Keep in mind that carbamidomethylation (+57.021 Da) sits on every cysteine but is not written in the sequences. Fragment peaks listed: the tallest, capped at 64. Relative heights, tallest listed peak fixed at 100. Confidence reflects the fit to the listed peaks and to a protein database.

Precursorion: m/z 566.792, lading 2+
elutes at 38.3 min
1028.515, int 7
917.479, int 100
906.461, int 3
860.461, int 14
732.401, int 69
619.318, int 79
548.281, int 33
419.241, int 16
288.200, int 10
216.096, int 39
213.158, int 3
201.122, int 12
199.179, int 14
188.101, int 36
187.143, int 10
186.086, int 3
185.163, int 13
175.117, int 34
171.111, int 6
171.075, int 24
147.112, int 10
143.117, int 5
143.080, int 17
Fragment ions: 175.12 = y1, 288.20 = y2, 419.24 = y3, 548.28 = y4, 619.32 = y5, 732.40 = y6, 860.46 = y7, 917.48 = y8, 216.10 = b2, 188.10 = a2, 186.09 = internal-GQ
Match: NTGQLAEMIR (prob. 99%)
PTMs: none
Monoisotopic mass: 1131.5706 Da
Intensity explained: 78%
Measured neutral mass: 1131.569 Da

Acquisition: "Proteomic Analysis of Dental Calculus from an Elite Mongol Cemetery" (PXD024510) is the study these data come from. Sample conditions: organism: Homo sapiens; material: dental calculus (archaeological); extract: SP3 protein extraction, trypsin digest. Peptides were produced with trypsin as the protease. Instrument = Q Exactive.